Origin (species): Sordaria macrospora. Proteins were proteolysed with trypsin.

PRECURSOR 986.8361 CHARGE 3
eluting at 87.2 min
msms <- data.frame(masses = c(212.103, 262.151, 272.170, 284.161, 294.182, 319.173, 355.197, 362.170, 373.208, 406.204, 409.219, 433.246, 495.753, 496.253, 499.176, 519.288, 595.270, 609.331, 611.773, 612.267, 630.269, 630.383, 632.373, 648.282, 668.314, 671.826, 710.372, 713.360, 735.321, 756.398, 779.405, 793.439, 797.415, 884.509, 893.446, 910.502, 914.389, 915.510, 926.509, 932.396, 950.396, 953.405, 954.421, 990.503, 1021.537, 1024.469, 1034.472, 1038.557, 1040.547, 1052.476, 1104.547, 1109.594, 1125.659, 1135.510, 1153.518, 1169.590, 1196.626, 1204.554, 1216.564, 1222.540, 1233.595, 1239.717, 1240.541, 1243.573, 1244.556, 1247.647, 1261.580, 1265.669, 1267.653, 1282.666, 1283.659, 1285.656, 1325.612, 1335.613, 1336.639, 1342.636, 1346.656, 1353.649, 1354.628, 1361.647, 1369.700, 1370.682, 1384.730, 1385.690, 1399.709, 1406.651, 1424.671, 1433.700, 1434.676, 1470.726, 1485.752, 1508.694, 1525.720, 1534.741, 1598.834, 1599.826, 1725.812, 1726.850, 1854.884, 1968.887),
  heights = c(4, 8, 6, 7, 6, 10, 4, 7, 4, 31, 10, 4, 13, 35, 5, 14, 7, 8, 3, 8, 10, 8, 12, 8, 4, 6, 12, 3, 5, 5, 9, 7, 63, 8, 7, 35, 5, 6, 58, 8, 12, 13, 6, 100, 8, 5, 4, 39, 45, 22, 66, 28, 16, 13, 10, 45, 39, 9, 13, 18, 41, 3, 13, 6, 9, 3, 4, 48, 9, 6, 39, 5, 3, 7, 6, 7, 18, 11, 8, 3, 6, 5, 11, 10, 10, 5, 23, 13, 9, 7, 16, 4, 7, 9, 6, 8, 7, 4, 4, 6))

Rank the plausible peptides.
SSSDGTLSSQPITVLTTSSAQISTLSFSR
Confidence in the match: 99%
Other possibilities: none

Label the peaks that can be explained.
262.151 is y(2), 409.219 is y(3), 496.253 is y(4), 609.331 is y(5), 630.269 is b(7)-H2O, 648.282 is b(7), 735.321 is b(8), 779.405 is y(7)-H2O, 797.415 is y(7), 910.502 is y(8), 932.396 is b(10)-H2O, 950.396 is b(10), 1021.537 is y(9)-NH3, 1038.557 is y(9), 1109.594 is y(10), 1196.626 is y(11), 1233.595 is a(13), 1243.573 is b(13)-H2O, 1244.556 is b(13)-NH3, 1261.580 is b(13), 1282.666 is y(25)-H2O++, 1283.659 is y(12), 1342.636 is b(14)-H2O, 1485.752 is y(14), 1598.834 is y(15), 1599.826 is y(15) M+1

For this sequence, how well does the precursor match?
Theoretical m/z 986.8349; mass error +1.2 ppm.